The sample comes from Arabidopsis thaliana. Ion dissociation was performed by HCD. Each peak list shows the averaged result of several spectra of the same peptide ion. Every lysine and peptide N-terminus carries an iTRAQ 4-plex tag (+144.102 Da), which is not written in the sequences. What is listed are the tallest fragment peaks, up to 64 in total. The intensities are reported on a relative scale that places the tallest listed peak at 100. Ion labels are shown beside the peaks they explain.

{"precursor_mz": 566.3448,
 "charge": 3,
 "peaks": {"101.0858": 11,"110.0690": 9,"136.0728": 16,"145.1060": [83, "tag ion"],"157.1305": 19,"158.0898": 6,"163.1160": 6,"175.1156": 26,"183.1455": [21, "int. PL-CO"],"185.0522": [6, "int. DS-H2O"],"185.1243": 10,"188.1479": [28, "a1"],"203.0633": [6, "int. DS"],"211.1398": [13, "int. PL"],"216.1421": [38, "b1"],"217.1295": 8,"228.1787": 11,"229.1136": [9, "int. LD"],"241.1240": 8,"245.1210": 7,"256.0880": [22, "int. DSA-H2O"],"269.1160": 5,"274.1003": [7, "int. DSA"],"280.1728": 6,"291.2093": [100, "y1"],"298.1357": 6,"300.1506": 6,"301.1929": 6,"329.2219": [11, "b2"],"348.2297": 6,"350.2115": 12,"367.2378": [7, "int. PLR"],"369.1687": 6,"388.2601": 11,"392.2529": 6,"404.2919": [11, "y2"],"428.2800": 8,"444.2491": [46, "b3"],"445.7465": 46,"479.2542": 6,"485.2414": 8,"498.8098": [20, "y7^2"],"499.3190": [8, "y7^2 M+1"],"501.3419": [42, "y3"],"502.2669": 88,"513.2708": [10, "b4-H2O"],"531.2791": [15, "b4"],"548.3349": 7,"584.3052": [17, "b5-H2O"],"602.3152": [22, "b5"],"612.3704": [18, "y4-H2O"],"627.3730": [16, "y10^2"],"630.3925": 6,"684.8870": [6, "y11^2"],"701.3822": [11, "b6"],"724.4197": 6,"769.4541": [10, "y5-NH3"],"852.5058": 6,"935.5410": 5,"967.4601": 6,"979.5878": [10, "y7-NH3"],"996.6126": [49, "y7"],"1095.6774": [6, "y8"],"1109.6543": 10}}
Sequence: ALDSAVPLREPLK 0.99
Modified residues: only the fixed ones
Formula: C71[13C]6H133N19[15N]2O21
Intensity explained: 62%
Bond coverage: 9 of 12
Protein match: Heterodimeric geranylgeranyl pyrophosphate synthase large subunit 1, chloroplastic (GGPPS1, P34802)